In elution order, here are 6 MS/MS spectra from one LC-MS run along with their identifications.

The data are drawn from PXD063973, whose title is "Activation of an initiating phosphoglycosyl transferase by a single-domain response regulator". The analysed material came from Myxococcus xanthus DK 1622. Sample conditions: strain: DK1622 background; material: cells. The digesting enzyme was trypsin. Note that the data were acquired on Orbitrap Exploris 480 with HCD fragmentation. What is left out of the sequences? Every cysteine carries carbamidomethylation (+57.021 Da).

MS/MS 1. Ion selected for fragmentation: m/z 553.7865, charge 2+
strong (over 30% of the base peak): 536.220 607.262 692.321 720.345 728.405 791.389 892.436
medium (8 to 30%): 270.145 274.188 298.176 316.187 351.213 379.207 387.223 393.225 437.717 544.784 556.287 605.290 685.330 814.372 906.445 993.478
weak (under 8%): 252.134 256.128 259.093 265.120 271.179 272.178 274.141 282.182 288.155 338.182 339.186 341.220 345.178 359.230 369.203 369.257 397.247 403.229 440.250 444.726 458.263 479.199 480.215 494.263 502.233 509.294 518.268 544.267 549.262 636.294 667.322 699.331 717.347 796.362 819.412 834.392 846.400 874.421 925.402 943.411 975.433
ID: ISSVLAGGSCR
Certainty: 98%
Chemical formula: C44H79N15O16S | Bond coverage: 7 of 10
Annotation:
internal-SSV-H2O: 256.13
b3-H2O: 270.15
internal-SSV: 274.14
b3: 288.16
internal-VLAG: 341.22
a4: 359.23
b4: 387.22
y9-H2O^2: 444.73
y4: 479.20
y5: 536.22
prec-H2O^2: 544.78
y6: 607.26
y7: 720.35
y8: 819.41
y9: 906.45
y10: 993.48
Likely interfering peptide: TDKPSSTEEEYFAR, 3+, precursor 553.92. Ions: b3 345.18, y3 393.23, y4 556.29, y5 685.33, y6 814.37, y7 943.41

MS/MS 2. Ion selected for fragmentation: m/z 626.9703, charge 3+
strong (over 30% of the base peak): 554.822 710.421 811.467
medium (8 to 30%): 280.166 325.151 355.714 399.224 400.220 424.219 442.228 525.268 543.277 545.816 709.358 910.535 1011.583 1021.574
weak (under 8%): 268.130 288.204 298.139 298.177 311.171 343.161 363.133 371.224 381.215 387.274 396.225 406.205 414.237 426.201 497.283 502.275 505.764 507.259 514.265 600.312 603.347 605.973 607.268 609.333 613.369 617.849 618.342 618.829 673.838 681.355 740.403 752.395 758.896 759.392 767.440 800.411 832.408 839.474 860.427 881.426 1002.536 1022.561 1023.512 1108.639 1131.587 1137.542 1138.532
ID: SQM[Oxidation]VASQEYVHELVSR
Certainty: 90%
Chemical formula: C79H127N23O28S | Bond coverage: 9 of 15
Annotation:
b3: 363.13
y5: 603.35
y11^2: 673.84
y12^2: 709.36
y6: 740.40
y13^2: 758.90
y13^2 iso1: 759.39
y14-CH4SO^2: 800.41
y14^2: 832.41
y7: 839.47
y8: 1002.54
y9: 1131.59
Likely interfering peptide: GSPTVTPPEVIR, 2+, precursor 626.85. Ions: y2 288.20, b4 343.16, y3 387.27, b5 442.23, b6 543.28, y5 613.37, y6 710.42, y7 811.47, y8 910.54, y9 1011.58, y10 1108.64

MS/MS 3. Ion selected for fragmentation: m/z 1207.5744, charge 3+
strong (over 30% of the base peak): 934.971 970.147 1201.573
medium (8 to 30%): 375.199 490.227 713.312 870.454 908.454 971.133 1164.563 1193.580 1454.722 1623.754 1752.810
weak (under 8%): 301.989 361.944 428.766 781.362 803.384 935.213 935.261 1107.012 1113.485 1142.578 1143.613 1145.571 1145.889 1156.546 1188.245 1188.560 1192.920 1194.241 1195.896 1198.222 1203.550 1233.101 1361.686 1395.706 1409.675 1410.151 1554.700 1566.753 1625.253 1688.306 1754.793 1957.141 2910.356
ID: EGGGPVTDGETRPGVPMDESTRPGVPIEALEDEAR
Certainty: 90%
Chemical formula: C150H242N44O58S | Bond coverage: 13 of 34
Annotation:
y3: 375.20
y4: 490.23
b8: 713.31
y7: 803.38
y16^2: 870.45
y17^2: 934.97
y10: 1142.58
y34^3: 1164.56
prec-H2O^3: 1201.57
y23^2: 1233.10
y25^2: 1361.69
y13: 1395.71
b15: 1409.68
y27^2: 1454.72
b32^2: 1623.75
b33^2: 1688.31
b18: 1752.81

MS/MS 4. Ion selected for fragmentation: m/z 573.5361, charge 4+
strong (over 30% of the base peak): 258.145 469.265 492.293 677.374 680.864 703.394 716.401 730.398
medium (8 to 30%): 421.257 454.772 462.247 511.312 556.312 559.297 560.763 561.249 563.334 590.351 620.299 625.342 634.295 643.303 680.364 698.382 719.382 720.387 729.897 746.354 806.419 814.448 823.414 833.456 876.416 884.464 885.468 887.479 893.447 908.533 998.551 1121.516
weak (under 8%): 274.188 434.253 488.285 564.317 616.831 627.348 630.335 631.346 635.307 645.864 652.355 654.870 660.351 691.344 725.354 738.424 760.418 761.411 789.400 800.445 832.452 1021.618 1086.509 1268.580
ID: QAGADAIHPGYGFLSENAAFVR
Certainty: 90%
Chemical formula: C103H151N29O31 | Bond coverage: 8 of 21
Annotation:
y2: 274.19
y3: 421.26
y4: 492.29
b12-H2O^2: 560.76
y5: 563.33
b13-H2O^2: 634.30
b13^2: 643.30
y6-NH3: 660.35
y6: 677.37
b8-H2O: 746.35
y7: 806.42
y8-NH3: 876.42
y8: 893.45
b13-NH3: 1268.58

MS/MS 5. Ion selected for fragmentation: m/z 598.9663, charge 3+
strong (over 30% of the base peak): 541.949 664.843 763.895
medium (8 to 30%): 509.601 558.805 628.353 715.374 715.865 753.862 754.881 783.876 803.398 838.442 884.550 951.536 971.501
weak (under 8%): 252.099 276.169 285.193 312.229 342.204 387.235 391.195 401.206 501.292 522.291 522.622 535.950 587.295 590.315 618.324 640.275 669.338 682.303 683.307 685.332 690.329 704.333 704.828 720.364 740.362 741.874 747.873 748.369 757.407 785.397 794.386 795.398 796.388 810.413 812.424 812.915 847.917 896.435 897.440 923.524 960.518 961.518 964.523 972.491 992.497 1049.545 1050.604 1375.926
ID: NGPPTPDDLDELLSRR
Certainty: 90%
Chemical formula: C75H123N23O28 | Bond coverage: 7 of 15
Annotation:
b3-NH3: 252.10
y6^2: 387.24
y8^2: 501.29
y13^3: 509.60
y14^3: 541.95
y9^2: 558.81
y11^2: 664.84
y12^2: 715.37
y13^2: 763.90
y14^2: 812.42

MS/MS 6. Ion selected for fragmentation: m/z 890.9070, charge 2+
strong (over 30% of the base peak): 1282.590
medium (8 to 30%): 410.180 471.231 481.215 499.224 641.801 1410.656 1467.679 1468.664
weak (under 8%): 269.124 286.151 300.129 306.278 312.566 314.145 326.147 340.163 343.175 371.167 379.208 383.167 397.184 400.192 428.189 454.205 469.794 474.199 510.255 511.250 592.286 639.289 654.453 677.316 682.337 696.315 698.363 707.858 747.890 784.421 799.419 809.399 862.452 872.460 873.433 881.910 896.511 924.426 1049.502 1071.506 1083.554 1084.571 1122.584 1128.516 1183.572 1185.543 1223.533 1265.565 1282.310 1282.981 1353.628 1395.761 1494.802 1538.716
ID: GGGAAGGAPGGFDIGEMFGR
Certainty: 99%
Chemical formula: C76H113N23O25S | Bond coverage: 14 of 19
Annotation:
a5: 286.15
b5: 314.15
a6: 343.18
b6: 371.17
y3: 379.21
a7: 400.19
b7-H2O: 410.18
b7: 428.19
a8: 471.23
internal-PGGFD: 474.20
b8-H2O: 481.22
b8: 499.22
y4: 510.26
y5: 639.29
y12^2: 641.80
y13^2: 677.32
y6: 696.32
y7: 809.40
prec-H2O^2: 881.91
y8: 924.43
y9: 1071.51
y10: 1128.52
y11: 1185.54
y12-NH3: 1265.57
y12: 1282.59
y13: 1353.63
y14: 1410.66
y15: 1467.68
y16: 1538.72